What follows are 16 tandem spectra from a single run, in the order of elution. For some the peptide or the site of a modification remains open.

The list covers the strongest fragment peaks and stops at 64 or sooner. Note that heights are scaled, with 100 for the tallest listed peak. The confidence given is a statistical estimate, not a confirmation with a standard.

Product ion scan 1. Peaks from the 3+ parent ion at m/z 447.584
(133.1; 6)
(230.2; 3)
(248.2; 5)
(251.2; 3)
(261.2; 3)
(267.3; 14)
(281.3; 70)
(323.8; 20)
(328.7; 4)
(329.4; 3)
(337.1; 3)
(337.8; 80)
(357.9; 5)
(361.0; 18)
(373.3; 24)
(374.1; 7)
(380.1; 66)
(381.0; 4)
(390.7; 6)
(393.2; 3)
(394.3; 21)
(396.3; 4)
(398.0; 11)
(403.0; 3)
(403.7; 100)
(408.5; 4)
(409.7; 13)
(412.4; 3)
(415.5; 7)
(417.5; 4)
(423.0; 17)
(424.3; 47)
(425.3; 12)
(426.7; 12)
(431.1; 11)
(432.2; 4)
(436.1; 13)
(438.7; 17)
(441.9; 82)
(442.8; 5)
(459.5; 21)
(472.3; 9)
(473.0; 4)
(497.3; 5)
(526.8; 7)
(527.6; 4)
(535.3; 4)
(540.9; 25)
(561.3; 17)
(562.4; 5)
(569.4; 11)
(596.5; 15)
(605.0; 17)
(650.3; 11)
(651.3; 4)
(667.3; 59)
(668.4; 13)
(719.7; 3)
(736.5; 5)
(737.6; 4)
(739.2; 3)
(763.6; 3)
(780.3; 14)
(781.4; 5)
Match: [TMT6plex]-GHHLAVVHGAN 99%
Modifications: a TMT 6/10/11-plex tag on the N-terminus | Bonds covered: 9 of 10 | Species: Paratrimastix pyriformis | Cleavage: one end was not made by the enzyme
Peak labels: 133.1 -> y1; 261.2 -> y3; 281.3 -> b3(2+); 337.8 -> b4(2+); 361.0 -> b8(3+); 373.3 -> b5(2+); 380.1 -> b9(3+) or y4-H2O; 390.7 -> y8(2+); 396.3 -> a2; 398.0 -> y4; 403.7 -> b10(3+); 423.0 -> b6(2+); 424.3 -> b2; 425.3 -> b2 13C; 441.9 -> precursor-H2O(3+); 459.5 -> y9(2+); 472.3 -> b7(2+); 497.3 -> y5; 540.9 -> b8(2+); 561.3 -> b3; 562.4 -> b3 13C; 569.4 -> b9(2+); 605.0 -> b10(2+); 650.3 -> y7-NH3; 651.3 -> y7-NH3 13C; 667.3 -> y7; 668.4 -> y7 13C; 780.3 -> y8; 781.4 -> y8 13C

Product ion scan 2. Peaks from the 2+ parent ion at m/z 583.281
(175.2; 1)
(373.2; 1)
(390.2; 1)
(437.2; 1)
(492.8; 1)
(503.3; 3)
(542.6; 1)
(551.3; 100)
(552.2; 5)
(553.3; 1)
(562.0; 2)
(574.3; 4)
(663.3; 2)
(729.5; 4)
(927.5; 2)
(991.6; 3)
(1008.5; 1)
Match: [TMT6plex]-C[Carbamidomethyl]LPEM[Oxidation]DR 80%
Peak labels: 175.2 -> y1; 390.2 -> b1; 437.2 -> y3; 503.3 -> b2; 574.3 -> precursor-H2O(2+); 663.3 -> y5; 729.5 -> b4; 991.6 -> b6

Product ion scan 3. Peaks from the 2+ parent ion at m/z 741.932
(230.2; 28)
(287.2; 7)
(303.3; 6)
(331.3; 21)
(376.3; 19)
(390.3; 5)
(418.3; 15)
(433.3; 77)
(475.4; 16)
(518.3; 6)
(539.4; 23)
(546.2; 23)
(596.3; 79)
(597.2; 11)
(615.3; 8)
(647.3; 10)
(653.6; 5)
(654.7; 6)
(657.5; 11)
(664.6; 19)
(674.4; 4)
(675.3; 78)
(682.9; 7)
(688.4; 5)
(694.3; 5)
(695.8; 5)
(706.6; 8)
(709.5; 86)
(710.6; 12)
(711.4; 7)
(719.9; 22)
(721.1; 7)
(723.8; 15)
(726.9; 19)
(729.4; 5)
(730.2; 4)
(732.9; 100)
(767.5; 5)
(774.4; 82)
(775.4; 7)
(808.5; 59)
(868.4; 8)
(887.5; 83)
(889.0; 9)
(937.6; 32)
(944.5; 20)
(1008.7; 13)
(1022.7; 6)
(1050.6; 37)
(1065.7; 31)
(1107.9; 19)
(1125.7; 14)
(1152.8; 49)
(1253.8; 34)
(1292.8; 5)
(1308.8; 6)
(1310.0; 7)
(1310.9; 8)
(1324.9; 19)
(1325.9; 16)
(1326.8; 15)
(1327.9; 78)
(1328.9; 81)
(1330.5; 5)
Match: [TMT6plex]-TSGAEVLYGK[TMT6plex] 99%
Modifications: a TMT 6/10/11-plex tag on the N-terminus and a TMT 6/10/11-plex tag on K10 | Bonds covered: 9 of 9 | Species: Paratrimastix pyriformis | Cleavage: one end was not made by the enzyme
Peak labels: 303.3 -> a1; 331.3 -> b1; 376.3 -> y1; 390.3 -> a2; 418.3 -> b2; 433.3 -> y2; 475.4 -> b3; 518.3 -> a4; 546.2 -> b4; 596.3 -> y3; 597.2 -> y3 13C; 647.3 -> a5; 657.5 -> b5-H2O; 675.3 -> b5; 709.5 -> y4; 710.6 -> y4 13C; 732.9 -> precursor-H2O(2+); 774.4 -> b6; 775.4 -> b6 13C; 808.5 -> y5; 887.5 -> b7; 937.6 -> y6; 1008.7 -> y7; 1022.7 -> a8; 1050.6 -> b8; 1065.7 -> y8; 1107.9 -> b9; 1152.8 -> y9

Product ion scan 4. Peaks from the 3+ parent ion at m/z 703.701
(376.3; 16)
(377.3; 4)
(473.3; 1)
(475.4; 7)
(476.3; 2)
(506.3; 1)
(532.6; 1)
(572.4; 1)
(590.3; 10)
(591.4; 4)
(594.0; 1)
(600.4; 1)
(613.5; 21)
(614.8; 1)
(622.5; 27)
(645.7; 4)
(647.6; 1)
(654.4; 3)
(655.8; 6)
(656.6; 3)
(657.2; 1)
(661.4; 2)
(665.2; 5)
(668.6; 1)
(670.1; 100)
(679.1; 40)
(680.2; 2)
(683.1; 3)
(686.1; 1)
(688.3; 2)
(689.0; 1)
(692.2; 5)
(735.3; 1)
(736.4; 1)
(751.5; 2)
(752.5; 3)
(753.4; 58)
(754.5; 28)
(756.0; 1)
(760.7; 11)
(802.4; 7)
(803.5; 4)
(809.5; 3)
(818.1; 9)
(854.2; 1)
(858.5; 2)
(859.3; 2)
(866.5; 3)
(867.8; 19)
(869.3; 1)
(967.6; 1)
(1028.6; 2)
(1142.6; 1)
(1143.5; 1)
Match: [TMT6plex]-N[Deamidated]QAGSNPENTIYDVK[TMT6plex] 60%; [TMT6plex]-NQ[Deamidated]AGSNPENTIYDVK[TMT6plex] 30%; [TMT6plex]-NQAGSN[Deamidated]PENTIYDVK[TMT6plex] 5%
Species: Paratrimastix pyriformis
Peak labels, assuming the first: 376.3 -> y1; 475.4 -> y2; 476.3 -> y2 13C; 590.3 -> y3; 591.4 -> y3 13C; 613.5 -> b10-H2O(2+); 622.5 -> b10(2+); 654.4 -> y9(2+); 670.1 -> b11-H2O(2+); 679.1 -> b11(2+); 751.5 -> b12-H2O(2+); 753.4 -> y4; 754.5 -> y4 13C; 760.7 -> b12(2+); 802.4 -> b6; 803.5 -> b6 13C; 818.1 -> b13(2+); 866.5 -> y5; 867.8 -> b14(2+)

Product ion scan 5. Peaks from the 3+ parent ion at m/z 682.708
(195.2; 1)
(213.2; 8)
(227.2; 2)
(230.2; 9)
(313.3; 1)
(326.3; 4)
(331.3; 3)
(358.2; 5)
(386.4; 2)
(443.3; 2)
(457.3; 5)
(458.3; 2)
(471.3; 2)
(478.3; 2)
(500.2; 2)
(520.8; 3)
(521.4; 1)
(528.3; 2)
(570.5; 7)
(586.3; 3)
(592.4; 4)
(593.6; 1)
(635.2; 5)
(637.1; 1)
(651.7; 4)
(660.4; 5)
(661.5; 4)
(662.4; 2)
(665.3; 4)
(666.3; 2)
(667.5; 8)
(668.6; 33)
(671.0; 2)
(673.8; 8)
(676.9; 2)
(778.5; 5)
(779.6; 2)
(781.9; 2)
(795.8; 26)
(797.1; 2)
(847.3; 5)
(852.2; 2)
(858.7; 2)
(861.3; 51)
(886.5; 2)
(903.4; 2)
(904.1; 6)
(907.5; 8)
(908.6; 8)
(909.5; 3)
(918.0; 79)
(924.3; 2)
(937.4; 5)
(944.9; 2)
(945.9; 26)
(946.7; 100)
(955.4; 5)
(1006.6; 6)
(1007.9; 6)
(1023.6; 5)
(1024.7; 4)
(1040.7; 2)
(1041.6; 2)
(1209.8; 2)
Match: [TMT6plex]-TFNSVEVK[TMT6plex]PEMIGH 99%
Modifications: a TMT 6/10/11-plex tag on the N-terminus and a TMT 6/10/11-plex tag on K8 | Bonds covered: 10 of 13 | Species: Paratrimastix pyriformis | Cleavage: one end was not made by the enzyme
Peak labels: 213.2 -> y2; 326.3 -> y3; 331.3 -> b1; 457.3 -> y4; 458.3 -> y4 13C; 520.8 -> y7(2+); 570.5 -> y8(2+); 586.3 -> y5; 592.4 -> b3; 593.6 -> b3 13C; 665.3 -> y6-H2O; 666.3 -> y6-H2O 13C; 778.5 -> b5; 779.6 -> b5 13C; 795.8 -> b10(2+); 861.3 -> b11(2+); 907.5 -> b6; 908.6 -> b12-H2O(2+); 918.0 -> b12(2+); 945.9 -> b13(2+); 1006.6 -> b7; 1023.6 -> y7-NH3; 1024.7 -> y7-NH3 13C; 1040.7 -> y7; 1041.6 -> y7 13C

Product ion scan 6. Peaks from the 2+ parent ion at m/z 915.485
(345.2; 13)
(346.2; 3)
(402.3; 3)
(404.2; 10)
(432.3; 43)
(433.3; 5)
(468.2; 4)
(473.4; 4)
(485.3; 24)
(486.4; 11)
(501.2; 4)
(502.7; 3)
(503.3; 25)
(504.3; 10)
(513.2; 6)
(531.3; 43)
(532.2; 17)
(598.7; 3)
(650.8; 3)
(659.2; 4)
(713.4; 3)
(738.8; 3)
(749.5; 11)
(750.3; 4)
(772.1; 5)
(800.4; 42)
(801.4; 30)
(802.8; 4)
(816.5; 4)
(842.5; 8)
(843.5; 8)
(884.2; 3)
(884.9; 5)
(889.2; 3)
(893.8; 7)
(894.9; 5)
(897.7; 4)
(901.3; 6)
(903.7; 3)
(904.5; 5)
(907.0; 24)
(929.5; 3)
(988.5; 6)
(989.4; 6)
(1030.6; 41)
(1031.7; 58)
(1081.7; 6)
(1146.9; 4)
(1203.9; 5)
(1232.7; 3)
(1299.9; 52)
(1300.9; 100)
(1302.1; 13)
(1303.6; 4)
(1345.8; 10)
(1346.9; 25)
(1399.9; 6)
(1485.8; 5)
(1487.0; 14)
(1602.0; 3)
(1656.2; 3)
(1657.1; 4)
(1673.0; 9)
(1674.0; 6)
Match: [TMT6plex]-N[Deamidated]SVPGDTSPFIPGGVR 98%
Modifications: a TMT 6/10/11-plex tag on the N-terminus and deamidation on N1 | Bonds covered: 8 of 15 | Species: Paratrimastix pyriformis
Peak labels: 345.2 -> b1; 404.2 -> a2; 432.3 -> b2; 433.3 -> b2 13C; 468.2 -> y5-NH3; 485.3 -> y5; 486.4 -> y5 13C; 503.3 -> a3; 513.2 -> b3-H2O; 531.3 -> b3; 532.2 -> b3 13C; 800.4 -> b6; 842.5 -> y8; 929.5 -> y9; 988.5 -> b8; 1030.6 -> y10; 1232.7 -> b10; 1299.9 -> y13; 1345.8 -> b11; 1485.8 -> y15

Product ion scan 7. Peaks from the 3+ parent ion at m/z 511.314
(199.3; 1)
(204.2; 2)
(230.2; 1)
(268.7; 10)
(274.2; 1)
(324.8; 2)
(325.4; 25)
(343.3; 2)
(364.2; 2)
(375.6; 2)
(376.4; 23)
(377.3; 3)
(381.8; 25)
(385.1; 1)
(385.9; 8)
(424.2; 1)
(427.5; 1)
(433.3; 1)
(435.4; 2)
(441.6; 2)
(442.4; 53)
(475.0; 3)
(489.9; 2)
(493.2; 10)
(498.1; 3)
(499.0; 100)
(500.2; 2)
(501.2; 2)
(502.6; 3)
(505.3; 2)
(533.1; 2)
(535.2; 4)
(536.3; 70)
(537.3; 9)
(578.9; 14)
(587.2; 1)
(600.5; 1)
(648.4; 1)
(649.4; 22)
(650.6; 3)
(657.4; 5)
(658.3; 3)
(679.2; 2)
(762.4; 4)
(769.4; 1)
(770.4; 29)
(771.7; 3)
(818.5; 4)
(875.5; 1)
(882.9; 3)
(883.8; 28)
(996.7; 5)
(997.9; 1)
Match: [TMT6plex]-VVGN[Deamidated]GILLC[Carbamidomethyl]K[TMT6plex] 95%
Modifications: a TMT 6/10/11-plex tag on the N-terminus, deamidation on N4, carbamidomethylation on C9 and a TMT 6/10/11-plex tag on K10 | Bonds covered: 5 of 9 | Species: Paratrimastix pyriformis
Peak labels: 268.7 -> y2(2+); 325.4 -> y3(2+); 376.4 -> y1; 377.3 -> y1 13C; 381.8 -> y4(2+); 385.9 -> b6(2+); 442.4 -> b7(2+); 489.9 -> b8-H2O(2+); 499.0 -> b8(2+); 505.3 -> precursor-H2O(3+); 536.3 -> y2; 537.3 -> y2 13C; 578.9 -> b9(2+); 649.4 -> y3; 650.6 -> y3 13C; 657.4 -> b5; 762.4 -> y4; 770.4 -> b6; 875.5 -> y5; 996.7 -> b8

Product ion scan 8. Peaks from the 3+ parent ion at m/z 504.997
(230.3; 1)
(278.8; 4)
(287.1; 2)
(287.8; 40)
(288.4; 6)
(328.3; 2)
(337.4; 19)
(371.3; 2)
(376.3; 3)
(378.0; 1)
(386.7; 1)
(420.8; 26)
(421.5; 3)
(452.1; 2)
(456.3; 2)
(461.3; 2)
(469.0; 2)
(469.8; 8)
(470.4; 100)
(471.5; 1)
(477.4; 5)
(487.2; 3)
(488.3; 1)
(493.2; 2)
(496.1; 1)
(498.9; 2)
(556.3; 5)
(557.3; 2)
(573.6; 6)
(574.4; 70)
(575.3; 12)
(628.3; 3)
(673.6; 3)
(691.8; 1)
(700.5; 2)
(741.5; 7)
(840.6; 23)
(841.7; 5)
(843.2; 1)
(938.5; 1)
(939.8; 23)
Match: [TMT6plex]-LVN[Deamidated]AIVVPTK[TMT6plex] 95%
Modifications: a TMT 6/10/11-plex tag on the N-terminus, deamidation on N3 and a TMT 6/10/11-plex tag on K10 | Bonds covered: 5 of 9 | Species: Paratrimastix pyriformis
Peak labels: 287.8 -> y3(2+); 337.4 -> y4(2+); 376.3 -> y1; 420.8 -> b6(2+); 461.3 -> b7-H2O(2+); 470.4 -> b7(2+); 477.4 -> y2; 556.3 -> y3-H2O; 574.4 -> y3; 575.3 -> y3 13C; 673.6 -> y4; 741.5 -> b5; 840.6 -> b6; 841.7 -> b6 13C

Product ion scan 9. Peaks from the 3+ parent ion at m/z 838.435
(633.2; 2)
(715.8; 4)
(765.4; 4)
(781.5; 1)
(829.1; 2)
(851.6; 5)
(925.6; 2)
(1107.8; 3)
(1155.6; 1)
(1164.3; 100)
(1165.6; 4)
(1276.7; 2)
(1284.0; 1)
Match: [TMT6plex]-LNQLNLPLYDGDYEAAHGLPA 90%
Modifications: a TMT 6/10/11-plex tag on the N-terminus | Bonds covered: 4 of 20 | Species: Paratrimastix pyriformis | Cleavage: one end was not made by the enzyme
Peak labels: 765.4 -> y8; 851.6 -> y16(2+); 925.6 -> b6; 1164.3 -> b19(2+)

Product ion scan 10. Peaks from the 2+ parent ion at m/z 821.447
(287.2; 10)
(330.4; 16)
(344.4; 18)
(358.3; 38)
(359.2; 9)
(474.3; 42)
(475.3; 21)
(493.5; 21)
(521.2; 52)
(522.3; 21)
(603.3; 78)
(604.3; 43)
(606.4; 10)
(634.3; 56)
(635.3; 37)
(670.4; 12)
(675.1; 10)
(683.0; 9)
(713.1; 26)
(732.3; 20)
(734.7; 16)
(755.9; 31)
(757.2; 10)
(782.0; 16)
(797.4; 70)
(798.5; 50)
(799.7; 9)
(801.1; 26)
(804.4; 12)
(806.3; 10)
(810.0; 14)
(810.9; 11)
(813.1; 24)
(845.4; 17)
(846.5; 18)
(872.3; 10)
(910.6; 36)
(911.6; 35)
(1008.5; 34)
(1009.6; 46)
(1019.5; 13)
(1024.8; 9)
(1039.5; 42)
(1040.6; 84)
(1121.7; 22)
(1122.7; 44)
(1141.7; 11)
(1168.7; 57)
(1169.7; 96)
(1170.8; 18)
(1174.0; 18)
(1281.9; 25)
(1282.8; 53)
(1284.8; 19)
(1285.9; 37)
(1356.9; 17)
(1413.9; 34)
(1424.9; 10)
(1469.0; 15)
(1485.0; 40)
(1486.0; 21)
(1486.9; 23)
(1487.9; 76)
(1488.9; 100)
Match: [TMT6plex]-GAYLYLQ[Deamidated]ELWR 99%
Modifications: a TMT 6/10/11-plex tag on the N-terminus and deamidation on Q7 | Bonds covered: 9 of 10 | Species: Paratrimastix pyriformis
Peak labels: 287.2 -> b1; 330.4 -> a2; 358.3 -> b2; 359.2 -> b2 13C; 474.3 -> y3; 493.5 -> a3; 521.2 -> b3; 522.3 -> b3 13C; 603.3 -> y4; 606.4 -> a4; 634.3 -> b4; 732.3 -> y5; 797.4 -> b5; 845.4 -> y6; 910.6 -> b6; 1008.5 -> y7; 1039.5 -> b7; 1121.7 -> y8; 1168.7 -> b8; 1281.9 -> b9; 1284.8 -> y9

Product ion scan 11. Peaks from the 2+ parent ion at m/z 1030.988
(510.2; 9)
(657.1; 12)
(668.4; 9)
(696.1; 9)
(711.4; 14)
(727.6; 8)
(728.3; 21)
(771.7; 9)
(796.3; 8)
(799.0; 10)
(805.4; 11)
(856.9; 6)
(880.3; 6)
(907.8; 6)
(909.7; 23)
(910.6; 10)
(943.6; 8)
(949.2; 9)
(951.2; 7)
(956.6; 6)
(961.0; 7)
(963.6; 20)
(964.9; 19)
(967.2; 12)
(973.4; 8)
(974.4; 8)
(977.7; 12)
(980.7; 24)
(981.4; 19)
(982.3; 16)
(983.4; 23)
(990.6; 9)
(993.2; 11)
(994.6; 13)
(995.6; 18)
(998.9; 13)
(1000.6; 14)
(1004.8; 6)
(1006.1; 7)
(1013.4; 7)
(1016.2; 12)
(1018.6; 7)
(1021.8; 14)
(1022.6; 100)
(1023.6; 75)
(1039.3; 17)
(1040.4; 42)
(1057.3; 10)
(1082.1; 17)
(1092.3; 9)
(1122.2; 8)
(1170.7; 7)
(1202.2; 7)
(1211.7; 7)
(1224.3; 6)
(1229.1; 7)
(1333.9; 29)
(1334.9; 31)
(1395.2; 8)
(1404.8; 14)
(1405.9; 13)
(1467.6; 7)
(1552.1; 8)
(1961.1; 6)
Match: [TMT6plex]-ESSYVNIPTIAFC[Carbamidomethyl]DTD 80%
Peak labels: 510.2 -> y4; 657.1 -> y5; 668.4 -> a4; 728.3 -> y6; 909.7 -> b6; 910.6 -> b6 13C; 994.6 -> a7; 1004.8 -> b7-H2O; 1039.3 -> y9; 1333.9 -> b10; 1404.8 -> b11; 1405.9 -> b11 13C; 1552.1 -> b12

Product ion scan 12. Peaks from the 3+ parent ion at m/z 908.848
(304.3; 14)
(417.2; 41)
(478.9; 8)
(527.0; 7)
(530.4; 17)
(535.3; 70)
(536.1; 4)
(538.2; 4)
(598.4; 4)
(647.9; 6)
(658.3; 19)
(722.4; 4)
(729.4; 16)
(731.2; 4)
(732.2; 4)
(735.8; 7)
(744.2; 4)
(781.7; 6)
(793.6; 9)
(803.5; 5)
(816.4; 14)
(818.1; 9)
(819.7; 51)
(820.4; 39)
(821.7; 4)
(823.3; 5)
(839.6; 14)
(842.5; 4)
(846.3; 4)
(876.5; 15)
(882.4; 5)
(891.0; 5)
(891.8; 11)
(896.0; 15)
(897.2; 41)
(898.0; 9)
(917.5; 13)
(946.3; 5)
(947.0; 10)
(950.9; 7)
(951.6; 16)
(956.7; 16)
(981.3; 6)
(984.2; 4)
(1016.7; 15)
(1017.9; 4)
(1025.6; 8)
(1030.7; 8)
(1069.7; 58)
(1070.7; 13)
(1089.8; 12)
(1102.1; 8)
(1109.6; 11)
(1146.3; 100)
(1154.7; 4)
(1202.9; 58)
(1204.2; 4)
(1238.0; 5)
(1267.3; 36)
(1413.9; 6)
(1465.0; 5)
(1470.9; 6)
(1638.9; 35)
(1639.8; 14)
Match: [TMT6plex]-LPSAM[Oxidation]LNIPAGPTNALTSAQILER picked at isotope +1 65%; [TMT6plex]-LPSAM[Oxidation]LN[Deamidated]IPAGPTNALTSAQILER 20%
Species: Paratrimastix pyriformis
Peak labels, assuming the first: 304.3 -> y2; 417.2 -> y3; 530.4 -> y4; 598.4 -> b4; 658.3 -> y5; 729.4 -> y6; 735.8 -> y14(2+); 816.4 -> y7; 819.7 -> y16(2+); 876.5 -> y17(2+); 917.5 -> y8; 1030.7 -> y9; 1413.9 -> y13; 1470.9 -> y14; 1638.9 -> y16; 1639.8 -> y16 13C

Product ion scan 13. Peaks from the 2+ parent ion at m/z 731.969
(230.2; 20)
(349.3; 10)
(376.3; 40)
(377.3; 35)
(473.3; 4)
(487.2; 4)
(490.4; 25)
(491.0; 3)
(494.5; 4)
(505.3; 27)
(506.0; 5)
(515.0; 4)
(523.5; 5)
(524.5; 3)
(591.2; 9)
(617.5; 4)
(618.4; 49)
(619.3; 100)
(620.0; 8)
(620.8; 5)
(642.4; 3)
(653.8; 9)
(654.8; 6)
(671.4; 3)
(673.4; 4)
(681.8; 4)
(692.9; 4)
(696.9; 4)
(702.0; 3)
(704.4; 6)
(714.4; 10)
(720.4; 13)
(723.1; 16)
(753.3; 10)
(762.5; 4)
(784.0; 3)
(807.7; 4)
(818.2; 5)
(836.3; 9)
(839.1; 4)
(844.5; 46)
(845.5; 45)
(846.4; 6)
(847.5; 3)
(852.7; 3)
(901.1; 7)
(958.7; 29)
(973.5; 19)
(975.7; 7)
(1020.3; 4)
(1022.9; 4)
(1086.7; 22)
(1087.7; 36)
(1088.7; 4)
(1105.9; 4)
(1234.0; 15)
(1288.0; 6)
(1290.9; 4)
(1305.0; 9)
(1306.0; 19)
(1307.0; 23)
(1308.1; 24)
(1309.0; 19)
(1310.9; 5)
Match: [TMT6plex]-FLEILLQ[Deamidated]K[TMT6plex] 99%
Modifications: a TMT 6/10/11-plex tag on the N-terminus, deamidation on Q7 and a TMT 6/10/11-plex tag on K8 | Bonds covered: 6 of 7 | Species: Paratrimastix pyriformis
Peak labels: 349.3 -> a1; 376.3 -> y1; 490.4 -> b2; 505.3 -> y2; 591.2 -> a3; 618.4 -> y3; 619.3 -> b3; 704.4 -> a4; 714.4 -> b4-H2O or y4-NH3; 723.1 -> precursor-H2O(2+); 844.5 -> y5; 958.7 -> b6; 973.5 -> y6; 1086.7 -> y7; 1087.7 -> b7; 1088.7 -> b7 13C

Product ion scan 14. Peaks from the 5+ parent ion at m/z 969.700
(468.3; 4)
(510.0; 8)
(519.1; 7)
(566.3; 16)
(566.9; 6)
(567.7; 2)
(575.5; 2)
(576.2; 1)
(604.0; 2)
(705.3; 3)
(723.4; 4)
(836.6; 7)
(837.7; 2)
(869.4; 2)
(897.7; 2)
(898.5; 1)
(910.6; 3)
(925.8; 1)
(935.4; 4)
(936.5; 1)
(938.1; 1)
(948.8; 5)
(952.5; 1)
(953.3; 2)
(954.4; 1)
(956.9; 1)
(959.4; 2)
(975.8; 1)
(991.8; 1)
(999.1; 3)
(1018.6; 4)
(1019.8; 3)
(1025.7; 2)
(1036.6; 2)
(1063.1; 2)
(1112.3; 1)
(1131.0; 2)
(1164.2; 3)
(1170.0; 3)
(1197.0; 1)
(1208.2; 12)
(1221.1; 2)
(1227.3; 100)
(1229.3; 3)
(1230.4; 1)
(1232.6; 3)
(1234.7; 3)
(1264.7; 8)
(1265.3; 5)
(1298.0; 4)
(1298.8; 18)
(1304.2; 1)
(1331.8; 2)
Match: [TMT6plex]-NDYTLVTIGDDGFLTLM[Oxidation]SADNETREDLK[TMT6plex]LPEGELADQIR picked at isotope +2 55%
Peak labels: 566.3 -> b8-H2O(2+); 705.3 -> b4-H2O; 723.4 -> b4; 836.6 -> b5; 837.7 -> b5 13C; 935.4 -> b6; 936.5 -> b6 13C; 959.4 -> y23(3+); 1018.6 -> b7-H2O

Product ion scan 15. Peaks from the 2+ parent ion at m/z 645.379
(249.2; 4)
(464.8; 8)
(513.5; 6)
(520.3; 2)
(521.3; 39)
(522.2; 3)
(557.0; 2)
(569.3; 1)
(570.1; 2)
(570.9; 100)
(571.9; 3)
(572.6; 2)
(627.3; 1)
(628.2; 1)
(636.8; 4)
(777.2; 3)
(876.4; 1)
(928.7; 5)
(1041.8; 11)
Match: [TMT6plex]-ALVGPNFLVM 90%
Modifications: a TMT 6/10/11-plex tag on the N-terminus | Bonds covered: 3 of 9 | Species: Paratrimastix pyriformis | Cleavage: one end was not made by the enzyme
Peak labels: 249.2 -> y2; 513.5 -> b3; 777.2 -> y7; 928.7 -> b7; 1041.8 -> b8

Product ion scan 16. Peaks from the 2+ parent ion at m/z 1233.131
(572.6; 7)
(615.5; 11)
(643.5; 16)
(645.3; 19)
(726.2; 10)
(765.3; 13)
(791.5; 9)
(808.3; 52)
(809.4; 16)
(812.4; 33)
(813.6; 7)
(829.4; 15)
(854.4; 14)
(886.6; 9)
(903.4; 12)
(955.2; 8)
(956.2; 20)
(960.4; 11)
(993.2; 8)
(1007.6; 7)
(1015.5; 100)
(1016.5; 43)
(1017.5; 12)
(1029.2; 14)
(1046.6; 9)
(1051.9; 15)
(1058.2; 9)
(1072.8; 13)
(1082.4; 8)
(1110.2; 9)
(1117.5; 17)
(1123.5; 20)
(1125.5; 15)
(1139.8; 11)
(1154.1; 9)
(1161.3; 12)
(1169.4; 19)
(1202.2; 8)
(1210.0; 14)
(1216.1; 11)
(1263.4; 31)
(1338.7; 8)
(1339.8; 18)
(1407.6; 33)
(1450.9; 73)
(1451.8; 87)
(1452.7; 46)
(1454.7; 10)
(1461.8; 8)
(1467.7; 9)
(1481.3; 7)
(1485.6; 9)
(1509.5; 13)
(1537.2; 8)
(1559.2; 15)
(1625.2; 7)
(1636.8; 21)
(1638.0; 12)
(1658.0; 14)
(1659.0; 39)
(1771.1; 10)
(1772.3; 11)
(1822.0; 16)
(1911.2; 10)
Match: [TMT6plex]-AVGWWADPILFGDYPLEMR 90%
Modifications: a TMT 6/10/11-plex tag on the N-terminus | Bonds covered: 7 of 18 | Species: Paratrimastix pyriformis | Cleavage: one end was not made by the enzyme
Peak labels: 615.5 -> a4; 643.5 -> b4; 645.3 -> y5; 726.2 -> y12(2+); 791.5 -> y6-NH3; 808.3 -> y6; 809.4 -> y6 13C; 829.4 -> b5; 1015.5 -> b7; 1016.5 -> b7 13C; 1338.7 -> b10; 1450.9 -> y12; 1467.7 -> b11-H2O; 1485.6 -> b11; 1636.8 -> y14; 1638.0 -> y14 13C; 1658.0 -> b13

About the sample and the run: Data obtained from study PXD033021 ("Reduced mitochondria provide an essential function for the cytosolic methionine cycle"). The analysed material came from Paratrimastix pyriformis. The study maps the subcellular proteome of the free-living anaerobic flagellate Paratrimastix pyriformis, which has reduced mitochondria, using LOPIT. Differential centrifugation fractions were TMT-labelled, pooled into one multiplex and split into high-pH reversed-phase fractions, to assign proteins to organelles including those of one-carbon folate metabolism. Sample conditions: material: cells; tmt channels: differential centrifugation subcellular fractions (LOPIT). The sample was digested using trypsin. The measurements used Orbitrap Fusion as the mass spectrometer and CID for fragmentation. Fragments were measured at unit resolution, so match them within 0.5 m/z.